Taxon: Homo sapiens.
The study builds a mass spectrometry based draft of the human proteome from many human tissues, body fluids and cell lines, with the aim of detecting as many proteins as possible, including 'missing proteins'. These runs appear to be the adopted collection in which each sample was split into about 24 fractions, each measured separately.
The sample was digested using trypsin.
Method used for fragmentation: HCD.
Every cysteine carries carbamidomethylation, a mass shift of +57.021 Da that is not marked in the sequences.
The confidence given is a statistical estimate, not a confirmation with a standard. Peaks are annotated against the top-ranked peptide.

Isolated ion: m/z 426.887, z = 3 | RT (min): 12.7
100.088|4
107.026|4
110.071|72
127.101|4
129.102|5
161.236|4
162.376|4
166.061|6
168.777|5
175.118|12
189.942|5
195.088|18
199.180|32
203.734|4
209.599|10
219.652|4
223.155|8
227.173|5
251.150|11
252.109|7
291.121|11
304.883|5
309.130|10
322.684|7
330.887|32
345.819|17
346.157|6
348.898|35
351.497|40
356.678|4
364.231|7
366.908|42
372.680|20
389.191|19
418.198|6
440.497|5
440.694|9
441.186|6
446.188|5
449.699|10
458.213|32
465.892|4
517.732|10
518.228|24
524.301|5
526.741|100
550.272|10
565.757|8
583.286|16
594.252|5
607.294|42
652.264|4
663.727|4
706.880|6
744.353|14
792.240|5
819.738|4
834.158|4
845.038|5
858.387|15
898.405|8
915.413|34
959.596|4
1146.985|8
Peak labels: y(1) +R at 175.118; y(4) +NNF at 550.272; y(5) +G at 607.294; y(6) +H at 744.353; y(6)(2+) at 372.680; y(7) +N at 858.387; y(8) +G at 915.413; y(8)(2+) at 458.213; y(9)(2+) +H at 526.741; y(9)(3+) at 351.497; y(10)(2+) +L at 583.286; y(10)(3+) at 389.191; b(2) +IL at 227.173; b(3) +H at 364.231; y(8)-NH3(2+) at 449.699; y(9)-NH3(2+) at 518.228; b(7)-NH3(2+) at 356.678; a(2) at 199.180; int HG at 195.088; int LH-CO at 223.155; int LH at 251.150; int NH at 252.109; int HGN at 309.130; int HGNH at 446.188; imm. H at 110.071
Rank 1: ILHGNHGNNFR
Confidence: very strong, 99%
PTMs: none
Monoisotopic mass: 1277.6378 Da
Explained intensity: 64%
Organism: Homo sapiens
Order taken from the database: N8-F10